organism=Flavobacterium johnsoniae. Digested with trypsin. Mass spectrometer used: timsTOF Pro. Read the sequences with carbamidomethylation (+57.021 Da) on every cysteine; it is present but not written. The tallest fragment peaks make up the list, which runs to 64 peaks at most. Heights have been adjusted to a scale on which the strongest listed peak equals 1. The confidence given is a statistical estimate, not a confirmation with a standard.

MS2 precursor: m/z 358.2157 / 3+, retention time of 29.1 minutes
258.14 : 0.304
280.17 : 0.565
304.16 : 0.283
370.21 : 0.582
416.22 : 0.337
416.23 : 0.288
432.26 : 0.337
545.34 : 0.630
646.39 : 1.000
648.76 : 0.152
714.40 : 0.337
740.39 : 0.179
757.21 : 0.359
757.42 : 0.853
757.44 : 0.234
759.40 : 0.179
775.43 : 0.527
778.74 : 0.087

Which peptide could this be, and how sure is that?
LAIETIKER [near certain, 99%]

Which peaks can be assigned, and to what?
mz,ion
304.16,y2
432.26,y3
545.34,y4
646.39,y5
775.43,y6
757.42,y6-H2O
258.14,internal KE

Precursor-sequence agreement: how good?
Since the calculated m/z is 358.2169, the error works out to -3.3 ppm.